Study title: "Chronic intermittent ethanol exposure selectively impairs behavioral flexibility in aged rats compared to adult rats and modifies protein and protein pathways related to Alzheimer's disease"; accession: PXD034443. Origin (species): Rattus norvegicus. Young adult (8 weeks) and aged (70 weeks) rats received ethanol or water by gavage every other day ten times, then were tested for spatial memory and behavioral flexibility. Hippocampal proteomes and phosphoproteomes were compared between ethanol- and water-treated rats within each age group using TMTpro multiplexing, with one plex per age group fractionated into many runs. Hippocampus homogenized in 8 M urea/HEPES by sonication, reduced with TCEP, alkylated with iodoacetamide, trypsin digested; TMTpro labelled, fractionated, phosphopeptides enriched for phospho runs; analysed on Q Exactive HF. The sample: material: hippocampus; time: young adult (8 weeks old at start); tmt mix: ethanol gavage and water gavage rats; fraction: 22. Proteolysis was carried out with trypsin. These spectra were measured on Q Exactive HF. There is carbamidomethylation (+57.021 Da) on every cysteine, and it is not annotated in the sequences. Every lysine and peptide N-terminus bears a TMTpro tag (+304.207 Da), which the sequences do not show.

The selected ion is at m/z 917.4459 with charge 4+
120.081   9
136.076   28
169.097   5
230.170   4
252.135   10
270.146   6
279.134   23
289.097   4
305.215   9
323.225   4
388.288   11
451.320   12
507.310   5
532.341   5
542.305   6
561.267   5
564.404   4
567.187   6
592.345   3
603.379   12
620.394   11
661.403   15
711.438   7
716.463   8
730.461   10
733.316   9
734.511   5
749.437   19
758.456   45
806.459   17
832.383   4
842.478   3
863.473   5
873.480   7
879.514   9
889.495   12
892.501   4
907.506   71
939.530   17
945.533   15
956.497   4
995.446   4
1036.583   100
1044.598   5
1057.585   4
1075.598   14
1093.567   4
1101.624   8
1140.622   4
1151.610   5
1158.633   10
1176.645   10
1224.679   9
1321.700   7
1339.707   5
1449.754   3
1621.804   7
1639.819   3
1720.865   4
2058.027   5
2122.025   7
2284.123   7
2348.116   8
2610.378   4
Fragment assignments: 1036.58 -> y6; 907.51 -> b6; 758.46 -> internal PPMK; 136.08 -> Y immonium; 279.13 -> y2; 749.44 -> b4; 806.46 -> b5; 939.53 -> y5; 661.40 -> internal PMK; 1075.60 -> b8; 889.50 -> b6-18; 620.39 -> b3; 252.14 -> internal TPA-18; 1158.63 -> b9-18; 1176.65 -> b9; 879.51 -> a6; 305.22 -> cleaved tag; 1621.80 -> b13-18; 711.44 -> y3; 1321.70 -> b10-18; 270.15 -> internal TPA; 169.10 -> internal PA; 507.31 -> b2; 1151.61 -> y7; 1339.71 -> b10; 561.27 -> internal PATYQ; 1720.87 -> b14-18; 289.10 -> internal CAG; 1057.59 -> b8-18; 1449.75 -> b11-18; 842.48 -> y4; 1639.82 -> b13
Sequences that fit:
1. TTLEGTPATYQGDVYYCAGYDPPMKPY | 99%
Modified residues: only the fixed ones | Calculated monoisotopic mass: 3665.7555 Da | Explained intensity: 70% | Bonds covered: 15 of 26 | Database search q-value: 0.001 | Protein match: Heme-binding protein 1 (Hebp1, A0A9K3Y6Z3) | Species: Rattus norvegicus | Specificity: one end was not made by the enzyme | Residues whose order the peaks leave open: T1-T2, P7-A8, Q11-D13, V14-Y20, P26-Y27